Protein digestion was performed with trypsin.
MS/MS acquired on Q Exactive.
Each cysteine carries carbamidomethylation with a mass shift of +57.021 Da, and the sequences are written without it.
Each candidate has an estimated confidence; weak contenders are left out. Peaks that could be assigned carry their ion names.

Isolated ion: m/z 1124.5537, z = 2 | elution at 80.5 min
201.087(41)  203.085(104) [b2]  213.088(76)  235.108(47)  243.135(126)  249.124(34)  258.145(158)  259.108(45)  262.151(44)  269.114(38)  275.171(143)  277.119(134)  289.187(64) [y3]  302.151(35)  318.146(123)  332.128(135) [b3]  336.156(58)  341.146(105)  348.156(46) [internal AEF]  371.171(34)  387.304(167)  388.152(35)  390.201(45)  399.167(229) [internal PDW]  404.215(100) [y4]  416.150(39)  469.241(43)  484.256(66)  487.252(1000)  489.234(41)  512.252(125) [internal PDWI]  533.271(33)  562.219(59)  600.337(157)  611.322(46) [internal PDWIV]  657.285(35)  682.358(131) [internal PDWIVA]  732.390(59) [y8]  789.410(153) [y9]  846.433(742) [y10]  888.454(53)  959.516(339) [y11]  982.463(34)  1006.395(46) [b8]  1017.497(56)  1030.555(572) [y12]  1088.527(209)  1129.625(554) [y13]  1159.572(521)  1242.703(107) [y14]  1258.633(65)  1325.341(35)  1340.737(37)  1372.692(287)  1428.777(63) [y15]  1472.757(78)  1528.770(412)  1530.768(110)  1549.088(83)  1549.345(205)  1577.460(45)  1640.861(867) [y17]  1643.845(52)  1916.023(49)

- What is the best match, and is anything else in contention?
  MAEFEPDWIVAIGGGSALDAAK
P(correct): 99%
Next best: n/a

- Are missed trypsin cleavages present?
  None were missed.

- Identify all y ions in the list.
  y3, y4, y8, y9, y10, y11, y12, y13, y14, y15 and y17.

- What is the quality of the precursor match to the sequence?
  The calculated m/z is 1124.5514, so the error is +2.1 ppm.

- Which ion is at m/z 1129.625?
  At m/z 1129.625 the ion is y13, which denotes the last 13 residues (VAIGGGSALDAAK), charge 1+.